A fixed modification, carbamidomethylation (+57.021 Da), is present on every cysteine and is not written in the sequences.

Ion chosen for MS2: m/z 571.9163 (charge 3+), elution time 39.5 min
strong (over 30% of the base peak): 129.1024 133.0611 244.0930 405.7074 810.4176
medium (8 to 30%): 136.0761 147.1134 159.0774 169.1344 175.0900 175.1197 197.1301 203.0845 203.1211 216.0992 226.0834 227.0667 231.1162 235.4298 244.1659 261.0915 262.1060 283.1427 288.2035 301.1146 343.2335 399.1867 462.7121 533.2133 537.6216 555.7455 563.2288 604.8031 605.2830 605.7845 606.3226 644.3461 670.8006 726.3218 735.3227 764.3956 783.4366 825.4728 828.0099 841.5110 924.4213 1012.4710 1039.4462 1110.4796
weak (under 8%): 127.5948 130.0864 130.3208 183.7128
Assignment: DQEMVADCSATSDRK with an M+1 precursor (good)
Molecular formula: C65H109N21O29S2
Intensity explained: 35%
Bond coverage: 9 of 14
Observed mass: 1712.727 Da (M+1 peak)
Residues whose order the peaks leave open: D1-Q2, S9-A10, T11-R14
Peak identities: {"b2": 244.0930, "y1-H2O": 129.1024, "b2-NH3": 227.0667, "y10++": 555.7455, "y12++": 670.8006, "y7": 764.3956, "y9": 1039.4462, "y5": 606.3226, "y11++ M+1": 605.7845, "y13++": 735.3227, "y8": 924.4213, "y11++": 605.2830, "y10": 1110.4796, "y13-H2O++": 726.3218, "y8++": 462.7121, "y1": 147.1134, "a2": 216.0992, "b2-H2O": 226.0834, "y1-NH3": 130.0864}

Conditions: The sample was taken from Mus musculus. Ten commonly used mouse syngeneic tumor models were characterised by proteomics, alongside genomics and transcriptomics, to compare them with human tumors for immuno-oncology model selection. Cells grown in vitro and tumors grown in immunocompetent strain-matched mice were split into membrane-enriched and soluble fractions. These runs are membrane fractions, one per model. Experimental condition: strain: EL4; tumor type: T cell lymphoma; extract: membrane-enriched fraction. Proteins were digested with trypsin. Setup: Q Exactive, HCD.